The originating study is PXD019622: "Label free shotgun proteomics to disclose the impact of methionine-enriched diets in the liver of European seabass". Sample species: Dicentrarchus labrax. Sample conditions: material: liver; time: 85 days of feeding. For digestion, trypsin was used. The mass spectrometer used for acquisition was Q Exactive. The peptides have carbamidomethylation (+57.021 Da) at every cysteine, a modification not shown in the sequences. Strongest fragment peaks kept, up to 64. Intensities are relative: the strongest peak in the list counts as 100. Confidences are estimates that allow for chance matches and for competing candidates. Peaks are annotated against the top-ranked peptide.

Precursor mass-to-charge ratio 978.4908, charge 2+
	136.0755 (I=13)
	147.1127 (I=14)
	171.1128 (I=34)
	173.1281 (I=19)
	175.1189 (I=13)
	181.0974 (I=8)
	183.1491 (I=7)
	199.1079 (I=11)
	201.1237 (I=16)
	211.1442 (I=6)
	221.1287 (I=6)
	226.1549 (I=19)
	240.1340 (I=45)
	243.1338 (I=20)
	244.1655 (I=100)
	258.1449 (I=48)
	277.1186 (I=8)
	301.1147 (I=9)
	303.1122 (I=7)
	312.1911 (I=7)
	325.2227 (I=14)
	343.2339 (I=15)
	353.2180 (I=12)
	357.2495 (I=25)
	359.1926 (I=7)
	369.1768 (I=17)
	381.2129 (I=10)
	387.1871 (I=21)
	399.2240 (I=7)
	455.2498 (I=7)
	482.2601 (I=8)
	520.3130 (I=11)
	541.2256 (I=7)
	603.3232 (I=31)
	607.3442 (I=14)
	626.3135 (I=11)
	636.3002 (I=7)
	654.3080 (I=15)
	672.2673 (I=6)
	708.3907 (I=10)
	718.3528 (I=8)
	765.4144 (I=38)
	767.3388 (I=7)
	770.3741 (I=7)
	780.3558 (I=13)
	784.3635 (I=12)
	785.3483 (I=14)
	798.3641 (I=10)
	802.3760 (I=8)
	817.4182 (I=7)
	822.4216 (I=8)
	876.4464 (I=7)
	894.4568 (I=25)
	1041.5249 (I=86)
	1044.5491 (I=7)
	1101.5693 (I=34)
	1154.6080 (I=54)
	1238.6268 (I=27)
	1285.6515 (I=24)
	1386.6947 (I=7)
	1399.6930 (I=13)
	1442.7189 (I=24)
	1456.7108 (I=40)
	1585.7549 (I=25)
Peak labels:
ion	m/z
y1 +K	147.1127
y2 +P	244.1655
y3 +L	357.2495
y4 +Y	520.3130
y5 +S	607.3442
y6 +T	708.3907
y7 +G	765.4144
y8 +E	894.4568
y9 +F	1041.5249
y10 +I	1154.6080
y11 +M	1285.6515
y12 +N	1399.6930
y13 +G	1456.7108
y14 +E	1585.7549
b2 +IG	171.1128
b3 +S	258.1449
b8	802.3760
y2-18	226.1549
y8-18	876.4464
b3-18	240.1340
b4-18	353.2180
b5-18	482.2601
b7-17	654.3080
b8-18	784.3635
b8-17	785.3483
internal SL-28	173.1281
internal LP-28	183.1491
internal SL	201.1237
internal LP	211.1442
internal LE	243.1338
internal FE	277.1186
internal EGN	301.1147
internal GNM	303.1122
internal GSLE	387.1871
imm(Y)	136.0755
Interpretation: IGSLEGNMIFEGTSYLPK (very strong, 99%)
Modifications: none; Chemical formula: C88H138N20O28S; Precursor mass error: -2.0 ppm; Protein: Vitellogenin domain-containing protein (apobb.1, A0A8C4GX89); Position in protein: 622-639; Measured neutral mass: 1954.967 Da; Order not fixed by the main ion series: I1-G2